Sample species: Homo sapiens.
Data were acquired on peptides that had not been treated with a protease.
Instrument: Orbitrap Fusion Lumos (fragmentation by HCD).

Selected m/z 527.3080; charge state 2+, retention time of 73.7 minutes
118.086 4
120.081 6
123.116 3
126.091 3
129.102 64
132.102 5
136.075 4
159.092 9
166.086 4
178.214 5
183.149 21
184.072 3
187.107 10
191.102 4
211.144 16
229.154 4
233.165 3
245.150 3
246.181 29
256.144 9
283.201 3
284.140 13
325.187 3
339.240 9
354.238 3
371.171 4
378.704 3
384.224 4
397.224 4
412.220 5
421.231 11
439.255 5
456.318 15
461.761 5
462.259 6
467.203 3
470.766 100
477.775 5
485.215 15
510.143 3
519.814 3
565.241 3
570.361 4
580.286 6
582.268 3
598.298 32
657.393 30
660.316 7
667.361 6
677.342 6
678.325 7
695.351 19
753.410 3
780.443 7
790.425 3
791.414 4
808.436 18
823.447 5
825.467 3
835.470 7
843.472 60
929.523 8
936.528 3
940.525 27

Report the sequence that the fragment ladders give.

The precursor, m/z 527.3080 with charge state 2+, has neutral mass 1052.601 Da.

The y ladder begins at 19.018 (water plus a proton) and is read from the C-terminus:
y1 118.086: +99.068 = V
y2 246.181: +128.095 = K
y4 456.318: +210.137 = perhaps L/I + P (order unknown)
y5 570.361: +114.043 = N
y6 657.393: +87.032 = S
y7 843.472: +186.079 = W
y8 940.525: +97.053 = P
Gap between the last y ion and the whole peptide (MH+): 113.08 = L/I

Here is the b series, read from the N-terminus and starting from a proton (1.007):
b2 211.144: +210.137 = perhaps L/I + P (order unknown)
b3 397.224: +186.080 = W
b5 598.298: +201.074 = perhaps N + S (order unknown)
b6 695.351: +97.053 = P
b7 808.436: +113.085 = L/I
b8 936.528: +128.092 = K
From the last b ion up to MH+ less water: 99.07 = V

The peptide assignment is LPWSNPLKV, for which the calculated mass is 1052.602 Da. The mass differences alone cannot distinguish L from I.

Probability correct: 0.99
Marked peaks: 118.086 y1, 159.092 imm W, 183.149 a2, 211.144 b2, 229.154 y2-NH3, 246.181 y2, 256.144 internal PW-CO, 284.140 internal PW, 325.187 internal NPL, 339.240 internal PLK, 371.171 internal PWS, 397.224 b3, 412.220 internal SNPL, 456.318 y4, 461.761 y8-H2O^2, 470.766 y8^2, 485.215 internal PWSN, 570.361 y5, 580.286 b5-H2O, 582.268 internal PWSNP, 598.298 b5, 657.393 y6, 667.361 a6, 677.342 b6-H2O, 678.325 b6-NH3, 695.351 b6, 780.443 a7, 790.425 b7-H2O, 791.414 b7-NH3, 808.436 b7, 825.467 y7-H2O, 843.472 y7, 936.528 b8, 940.525 y8